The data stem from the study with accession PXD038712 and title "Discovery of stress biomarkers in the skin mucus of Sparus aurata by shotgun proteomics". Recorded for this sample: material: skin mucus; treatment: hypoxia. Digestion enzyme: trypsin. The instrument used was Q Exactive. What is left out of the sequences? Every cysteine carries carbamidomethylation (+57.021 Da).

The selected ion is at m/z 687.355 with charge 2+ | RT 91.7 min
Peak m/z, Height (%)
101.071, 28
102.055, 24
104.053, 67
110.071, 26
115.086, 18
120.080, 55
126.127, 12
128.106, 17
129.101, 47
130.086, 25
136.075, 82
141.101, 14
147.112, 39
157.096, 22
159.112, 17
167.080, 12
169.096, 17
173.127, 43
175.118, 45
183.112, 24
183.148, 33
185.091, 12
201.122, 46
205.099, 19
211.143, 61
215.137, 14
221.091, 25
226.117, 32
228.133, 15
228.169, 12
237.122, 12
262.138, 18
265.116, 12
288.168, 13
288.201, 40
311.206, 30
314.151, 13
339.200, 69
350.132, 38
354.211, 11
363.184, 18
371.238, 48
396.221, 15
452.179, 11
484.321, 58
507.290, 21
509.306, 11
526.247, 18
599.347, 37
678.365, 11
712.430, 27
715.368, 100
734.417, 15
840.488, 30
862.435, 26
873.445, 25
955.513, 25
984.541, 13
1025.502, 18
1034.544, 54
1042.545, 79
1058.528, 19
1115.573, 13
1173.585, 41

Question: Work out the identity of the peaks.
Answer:
y1 175.12
y3 371.24
y4 484.32
y5 599.35
y6 712.43
y7 840.49
y8 955.51
y9 1042.55
y10 1173.59
b2 201.12
y3-NH3 354.21
b2-H2O 183.11
b3-H2O 314.15
a2 173.13
immonium Q 101.07
immonium M 104.05

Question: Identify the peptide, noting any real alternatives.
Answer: VTMSDQLDLPVR
Estimated confidence: 99%
Next best: none

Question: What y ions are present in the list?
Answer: y1, y3, y4, y5, y6, y7, y8, y9 and y10.

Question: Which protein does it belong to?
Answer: Importin 7 (IPO7, A0A671WA35), residues 42 to 53.

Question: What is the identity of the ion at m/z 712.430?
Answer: m/z 712.430 is due to y6, that is, the last 6 residues (LDLPVR), charge 1+.

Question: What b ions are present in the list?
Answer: b2.